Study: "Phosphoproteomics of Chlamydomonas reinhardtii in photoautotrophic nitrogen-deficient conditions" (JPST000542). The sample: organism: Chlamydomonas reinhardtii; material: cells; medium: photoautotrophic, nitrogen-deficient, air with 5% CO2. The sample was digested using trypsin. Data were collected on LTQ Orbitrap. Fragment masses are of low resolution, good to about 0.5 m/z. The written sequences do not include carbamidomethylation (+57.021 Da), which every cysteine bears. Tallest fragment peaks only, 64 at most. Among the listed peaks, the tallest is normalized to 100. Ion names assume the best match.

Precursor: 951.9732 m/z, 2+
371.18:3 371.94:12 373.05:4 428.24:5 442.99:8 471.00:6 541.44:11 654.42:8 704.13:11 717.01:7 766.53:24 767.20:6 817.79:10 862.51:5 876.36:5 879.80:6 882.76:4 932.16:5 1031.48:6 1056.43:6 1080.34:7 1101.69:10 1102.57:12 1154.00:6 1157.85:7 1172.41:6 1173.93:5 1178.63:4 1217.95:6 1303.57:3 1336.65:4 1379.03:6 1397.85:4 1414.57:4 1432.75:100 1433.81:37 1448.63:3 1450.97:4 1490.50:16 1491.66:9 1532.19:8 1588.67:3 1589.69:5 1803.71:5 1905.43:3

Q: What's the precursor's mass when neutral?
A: The m/z less the proton mass (1.00728), all multiplied by 2, is 1901.932 Da.

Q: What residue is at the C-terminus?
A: Lysine, K.

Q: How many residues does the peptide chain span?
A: Residues: 18.

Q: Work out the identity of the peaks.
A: y4+ = 428.24; y5+ +L = 541.44; y6+ +L = 654.42; y11+ = 1101.69; y14+ +PYA = 1432.75; y14++ = 717.01; y15++ +V = 766.53; b3+ +S(ph)GF = 371.94; b4+ +V = 471.00; b10+ = 1031.48; b11+ +F = 1178.63; b15+ = 1588.67; b7-H3PO4+ = 704.13; b9-H3PO4+ = 876.36; b11-H3PO4+ = 1080.34; b15-H3PO4+ = 1490.50; a4+ = 442.99; y14+ M+1 = 1433.81; b15-H3PO4+ M+1 = 1491.66

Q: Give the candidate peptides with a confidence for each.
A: S(ph)GFVPYAGDGFALLLPAK - 99%

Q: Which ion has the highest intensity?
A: At m/z 1432.75 the ion is y14+, which denotes the last 14 residues (PYAGDGFALLLPAK), charge 1+.

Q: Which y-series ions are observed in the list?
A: y4, y5, y6, y11, y14 and y15.

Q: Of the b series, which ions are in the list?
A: b3, b4, b10, b11 and b15.

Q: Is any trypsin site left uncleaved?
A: Zero.